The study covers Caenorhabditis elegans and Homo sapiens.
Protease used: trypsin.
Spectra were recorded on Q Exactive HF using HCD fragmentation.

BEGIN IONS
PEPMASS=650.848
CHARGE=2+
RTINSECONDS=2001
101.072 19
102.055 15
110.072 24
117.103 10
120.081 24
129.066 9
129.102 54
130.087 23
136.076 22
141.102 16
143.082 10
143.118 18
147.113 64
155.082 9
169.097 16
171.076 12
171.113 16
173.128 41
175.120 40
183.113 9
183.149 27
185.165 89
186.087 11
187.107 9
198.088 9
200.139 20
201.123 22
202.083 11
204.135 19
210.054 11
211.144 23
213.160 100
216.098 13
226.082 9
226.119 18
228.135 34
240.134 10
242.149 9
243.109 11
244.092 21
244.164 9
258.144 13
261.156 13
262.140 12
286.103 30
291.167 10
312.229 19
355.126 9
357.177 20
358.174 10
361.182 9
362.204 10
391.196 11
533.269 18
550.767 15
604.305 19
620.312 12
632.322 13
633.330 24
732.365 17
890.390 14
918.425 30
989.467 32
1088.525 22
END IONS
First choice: VIVAGEGAAGNNTK - 0.99
Formula: C54H93N17O20
Calculated mass: 1299.6783 Da
Species: Caenorhabditis elegans
Observed mass: 1299.681 Da
Specificity: one end was not made by the enzyme
Order not shown by the fragments: V1-I2, G5-E6, G7-A8, G10-N11, N12-T13
Peak labels:
* 147.113 = y1
* 362.204 = y3
* 533.269 = y5
* 604.305 = y6
* 732.365 = y8
* 918.425 = y10
* 989.467 = y11
* 1088.525 = y12
* 213.160 = b2
* 312.229 = b3
* 129.102 = y1-H2O
* 130.087 = y1-NH3
* 358.174 = y8-NH3^2
* 185.165 = a2
* 226.082 = int. GEG-H2O
* 228.135 = int. VAG
* 243.109 = int. AGN
* 244.092 = int. GEG
* 357.177 = int. VAGE
* 102.055 = immonium E